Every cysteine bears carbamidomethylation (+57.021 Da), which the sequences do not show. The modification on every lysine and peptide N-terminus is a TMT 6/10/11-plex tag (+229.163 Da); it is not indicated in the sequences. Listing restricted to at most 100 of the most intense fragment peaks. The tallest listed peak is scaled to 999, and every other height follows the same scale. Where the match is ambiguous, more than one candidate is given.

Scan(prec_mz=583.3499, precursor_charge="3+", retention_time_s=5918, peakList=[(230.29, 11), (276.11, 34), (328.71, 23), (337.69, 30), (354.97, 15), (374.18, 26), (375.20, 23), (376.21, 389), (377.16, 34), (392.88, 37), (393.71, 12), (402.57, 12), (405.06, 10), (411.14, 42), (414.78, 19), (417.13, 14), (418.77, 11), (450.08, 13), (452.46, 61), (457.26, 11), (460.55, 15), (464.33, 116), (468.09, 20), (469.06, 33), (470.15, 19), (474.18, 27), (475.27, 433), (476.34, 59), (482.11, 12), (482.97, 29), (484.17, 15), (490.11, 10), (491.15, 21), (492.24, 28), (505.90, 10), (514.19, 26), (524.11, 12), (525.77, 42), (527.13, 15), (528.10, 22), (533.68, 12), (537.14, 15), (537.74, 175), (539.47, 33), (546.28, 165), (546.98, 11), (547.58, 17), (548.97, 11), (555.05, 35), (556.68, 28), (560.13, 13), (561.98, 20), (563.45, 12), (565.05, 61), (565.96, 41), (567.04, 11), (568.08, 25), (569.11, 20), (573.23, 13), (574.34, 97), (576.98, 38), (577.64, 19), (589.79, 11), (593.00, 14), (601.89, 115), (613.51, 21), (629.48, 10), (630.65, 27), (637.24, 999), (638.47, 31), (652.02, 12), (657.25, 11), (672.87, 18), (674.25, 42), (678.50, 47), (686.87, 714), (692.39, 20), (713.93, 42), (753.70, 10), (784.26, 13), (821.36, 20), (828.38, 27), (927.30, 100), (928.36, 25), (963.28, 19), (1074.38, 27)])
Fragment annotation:
- y1, 376.21
- y1 isotope, 377.16
- b7++, 464.33
- y2, 475.27
- y2 isotope, 476.34
- b8++, 537.74
- y3, 546.28
- b9++, 601.89
- b10++, 637.24
- y4, 674.25
- b11++, 686.87
- y5, 821.36
- b6, 828.38
- b7, 927.30
- b7 isotope, 928.36
Potential peptides:
1. AEGLLDVFQAVK 99%
Explained intensity: 68% | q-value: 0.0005 | Protein match: Receptor-type tyrosine-protein phosphatase epsilon (Ptpre, P49446) | Measured neutral mass: 1747.028 Da | Residues whose order the peaks leave open: A1-D6

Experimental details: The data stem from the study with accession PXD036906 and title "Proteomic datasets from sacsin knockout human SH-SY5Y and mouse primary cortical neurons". This sample is of Mus musculus origin. Proteolytic enzyme: trypsin. Fragmentation type: CID. Fragment tolerance: 0.5 m/z.